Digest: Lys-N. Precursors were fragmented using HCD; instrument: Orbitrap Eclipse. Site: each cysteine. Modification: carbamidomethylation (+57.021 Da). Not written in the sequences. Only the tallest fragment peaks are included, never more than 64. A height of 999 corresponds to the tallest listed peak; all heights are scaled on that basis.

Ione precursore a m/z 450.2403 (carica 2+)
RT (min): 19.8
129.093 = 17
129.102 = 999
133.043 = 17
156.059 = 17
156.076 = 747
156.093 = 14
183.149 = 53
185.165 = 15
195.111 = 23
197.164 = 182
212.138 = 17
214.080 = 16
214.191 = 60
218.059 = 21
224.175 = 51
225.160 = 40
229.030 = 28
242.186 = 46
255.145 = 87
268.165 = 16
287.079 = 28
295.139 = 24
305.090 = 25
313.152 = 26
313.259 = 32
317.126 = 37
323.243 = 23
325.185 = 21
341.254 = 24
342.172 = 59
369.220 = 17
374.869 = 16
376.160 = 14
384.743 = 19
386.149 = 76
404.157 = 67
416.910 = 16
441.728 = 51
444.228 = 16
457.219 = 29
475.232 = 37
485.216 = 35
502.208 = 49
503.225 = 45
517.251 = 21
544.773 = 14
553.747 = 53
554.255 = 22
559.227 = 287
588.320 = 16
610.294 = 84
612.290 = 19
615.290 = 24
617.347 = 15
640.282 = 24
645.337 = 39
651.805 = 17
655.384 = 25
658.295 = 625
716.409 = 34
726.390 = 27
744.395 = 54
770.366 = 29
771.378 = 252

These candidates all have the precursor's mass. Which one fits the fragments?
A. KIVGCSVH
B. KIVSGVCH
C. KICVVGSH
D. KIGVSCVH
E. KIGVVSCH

Candidate A.

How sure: confident, 99%
Annotation: y1 +H at 156.076; y2 +V at 255.145; y3 +S at 342.172; y4 +C at 502.208; y5 +G at 559.227; y6 +V at 658.295; y7 +I at 771.378; b2 +KI at 242.186; b3 +V at 341.254; b6 +GCS at 645.337; y6-H2O at 640.282; b2-H2O at 224.175; b2-NH3 at 225.160; b3-H2O at 323.243; b7-H2O at 726.390; a2 at 214.191; a3 at 313.259; p-NH3²⁺ at 441.728; GC internal at 218.059; GCS-H2O internal at 287.079; GCS internal at 305.090; VGC internal at 317.126; VGCS internal at 404.157; immonium C(cam) at 133.043